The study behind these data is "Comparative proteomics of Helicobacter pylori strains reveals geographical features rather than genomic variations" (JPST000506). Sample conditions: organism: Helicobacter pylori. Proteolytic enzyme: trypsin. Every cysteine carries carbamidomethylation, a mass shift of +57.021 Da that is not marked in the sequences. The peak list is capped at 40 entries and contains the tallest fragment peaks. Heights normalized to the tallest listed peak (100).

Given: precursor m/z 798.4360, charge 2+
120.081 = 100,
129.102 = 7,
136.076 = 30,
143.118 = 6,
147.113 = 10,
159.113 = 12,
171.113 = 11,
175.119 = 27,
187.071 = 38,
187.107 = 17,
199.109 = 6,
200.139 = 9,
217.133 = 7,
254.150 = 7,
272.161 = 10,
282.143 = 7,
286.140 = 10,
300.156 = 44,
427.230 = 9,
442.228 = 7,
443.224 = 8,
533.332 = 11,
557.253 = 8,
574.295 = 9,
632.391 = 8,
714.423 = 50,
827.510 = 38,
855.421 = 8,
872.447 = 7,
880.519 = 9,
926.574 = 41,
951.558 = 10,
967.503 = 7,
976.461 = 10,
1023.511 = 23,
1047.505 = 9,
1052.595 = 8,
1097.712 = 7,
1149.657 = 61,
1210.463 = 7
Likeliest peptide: EGIFPTATFVTATIK
Estimated confidence: 99%
Molecular formula: C75H118N16O22 | Theoretical neutral mass: 1594.8607 Da | Precursor error: -2.0 ppm | Observed mass: 1594.857 Da
Ion assignments: 147.113 = y1+, 533.332 = y5+, 632.391 = y6+, 880.519 = y8+, 951.558 = y9+, 1052.595 = y10+, 1149.657 = y11+, 187.071 = b2+, 300.156 = b3+, 129.102 = y1-H2O+, 282.143 = b3-H2O+, 272.161 = a3+, 143.118 = int. GI-CO, 171.113 = int. GI, 199.109 = int. PT, 120.081 = Imm-F